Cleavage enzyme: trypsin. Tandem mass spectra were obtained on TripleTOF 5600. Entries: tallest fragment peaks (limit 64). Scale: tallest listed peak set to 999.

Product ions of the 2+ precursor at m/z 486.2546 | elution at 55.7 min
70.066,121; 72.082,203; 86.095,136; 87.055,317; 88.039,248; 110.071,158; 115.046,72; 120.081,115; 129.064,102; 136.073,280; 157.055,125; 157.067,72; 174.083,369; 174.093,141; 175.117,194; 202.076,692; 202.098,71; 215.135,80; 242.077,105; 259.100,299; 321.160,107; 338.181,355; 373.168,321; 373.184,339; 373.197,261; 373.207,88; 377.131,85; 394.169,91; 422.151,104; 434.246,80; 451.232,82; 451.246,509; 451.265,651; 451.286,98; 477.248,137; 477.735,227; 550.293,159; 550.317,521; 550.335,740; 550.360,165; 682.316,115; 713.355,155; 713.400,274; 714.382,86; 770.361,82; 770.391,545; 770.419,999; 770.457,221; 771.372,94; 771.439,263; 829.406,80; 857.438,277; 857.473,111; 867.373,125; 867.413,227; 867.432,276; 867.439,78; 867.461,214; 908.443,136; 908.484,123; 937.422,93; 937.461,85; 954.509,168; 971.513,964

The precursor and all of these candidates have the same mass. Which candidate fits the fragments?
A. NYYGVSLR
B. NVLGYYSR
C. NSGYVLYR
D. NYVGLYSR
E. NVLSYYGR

Which one? C, NSGYVLYR. The counts of b and y ions that match are 2 for A, 2 for B, 10 for C, 2 for D and 2 for E.

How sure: very strong
Marked peaks: 770.419: y6, 550.335: y4, 202.076: b2, 451.265: y3, 174.083: a2, 338.181: y2, 87.055: a1, 259.100: b3, 136.073: imm. Y, 857.438: y7, 713.400: y5, 477.735: p-NH3++, 72.082: imm. V, 175.117: y1, 477.248: p-H2O++, 86.095: imm. L/I, 321.160: y2-NH3, 242.077: b3-NH3, 422.151: b4, 394.169: a4, 434.246: y3-NH3